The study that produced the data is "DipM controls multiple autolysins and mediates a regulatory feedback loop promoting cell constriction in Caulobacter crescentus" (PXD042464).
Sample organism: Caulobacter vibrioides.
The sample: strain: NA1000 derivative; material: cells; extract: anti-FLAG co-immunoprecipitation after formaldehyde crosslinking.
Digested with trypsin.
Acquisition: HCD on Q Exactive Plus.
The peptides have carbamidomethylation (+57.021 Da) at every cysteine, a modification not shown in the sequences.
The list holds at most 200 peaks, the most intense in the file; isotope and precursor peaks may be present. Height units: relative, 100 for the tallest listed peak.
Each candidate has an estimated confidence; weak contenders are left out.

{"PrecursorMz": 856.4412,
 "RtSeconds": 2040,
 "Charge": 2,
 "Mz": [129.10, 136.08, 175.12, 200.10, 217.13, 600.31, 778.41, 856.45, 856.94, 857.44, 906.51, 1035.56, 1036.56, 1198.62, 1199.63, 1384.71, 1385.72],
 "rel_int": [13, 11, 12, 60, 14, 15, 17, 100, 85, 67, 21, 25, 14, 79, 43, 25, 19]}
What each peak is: 175.12 [y1+], 778.41 [y6+], 906.51 [y7+], 1035.56 [y8+], 1198.62 [y9+], 1384.71 [y11+], 200.10 [b3+], 136.08 [Imm-Y], 1036.56 [y8+ M+1], 1199.63 [y9+ M+1], 1385.72 [y11+ M+1]
Top hit: GAAQSVYEKYQQLAR (near certain, 99%)
Mods: none
Theoretical neutral mass: 1710.8689 Da
Precursor error: -0.6 ppm
Explained intensity: 53%
Organism: Caulobacter vibrioides
Precursor neutral mass: 1710.868 Da
Order not fixed by the main ion series: G1-A3, S5-V6, Y10-A14